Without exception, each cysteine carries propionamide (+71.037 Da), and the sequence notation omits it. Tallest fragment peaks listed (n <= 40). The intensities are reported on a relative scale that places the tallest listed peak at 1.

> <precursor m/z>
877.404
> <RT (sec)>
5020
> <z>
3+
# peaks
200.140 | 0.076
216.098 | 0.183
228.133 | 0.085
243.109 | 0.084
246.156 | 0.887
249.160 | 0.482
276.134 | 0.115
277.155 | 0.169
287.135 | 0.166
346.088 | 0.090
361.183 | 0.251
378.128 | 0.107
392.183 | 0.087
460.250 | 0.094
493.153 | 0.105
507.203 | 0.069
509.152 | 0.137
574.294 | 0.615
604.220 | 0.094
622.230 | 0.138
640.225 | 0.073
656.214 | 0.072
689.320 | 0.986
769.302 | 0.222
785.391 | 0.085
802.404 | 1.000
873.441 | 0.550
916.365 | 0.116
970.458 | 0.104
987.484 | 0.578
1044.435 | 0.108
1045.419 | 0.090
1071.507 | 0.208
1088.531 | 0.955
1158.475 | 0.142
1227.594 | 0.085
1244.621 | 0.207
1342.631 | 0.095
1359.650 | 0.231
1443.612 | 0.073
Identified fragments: {"246.156": "y2 +AR", "361.183": "y3 +D", "460.250": "y4 +V", "574.294": "y5 +N", "689.320": "y6 +D", "802.404": "y7 +L", "873.441": "y8 +A", "987.484": "y9 +N", "1088.531": "y10 +T", "1244.621": "y12 +GV", "1359.650": "y13 +D", "277.155": "b2 +IY", "392.183": "b3 +D", "507.203": "b4 +D", "622.230": "b5 +D", "769.302": "b6 +F", "916.365": "b7 +F", "1044.435": "b8 +Q", "1158.475": "b9 +N", "1443.612": "b12 +LDG", "970.458": "y9-NH3", "1071.507": "y10-NH3", "1227.594": "y12-NH3", "1342.631": "y13-NH3", "604.220": "b5-H2O", "249.160": "a2", "200.140": "int NL-CO", "216.098": "int TN", "228.133": "int NL", "243.109": "int QN", "276.134": "int FQ", "287.135": "int TNA", "346.088": "int DDD", "378.128": "int DDF", "493.153": "int DDDF", "509.152": "int YDDD"}
Putative IDs:
#1 IYDDDFFQNLDGVTNALDNVDAR (99%)
PTMs: none
Share of listed intensity explained: 97%
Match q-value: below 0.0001
Observed mass: 2629.190 Da
Order not shown by the fragments: I1-Y2, A22-R23

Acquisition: Sample origin: Bos taurus. Experimental condition: strain: German Holstein; material: kidney cortex and medulla; medium: total mixed ration, 15% crude protein. The proteins had been digested by trypsin. Source instrument: Q Exactive HF.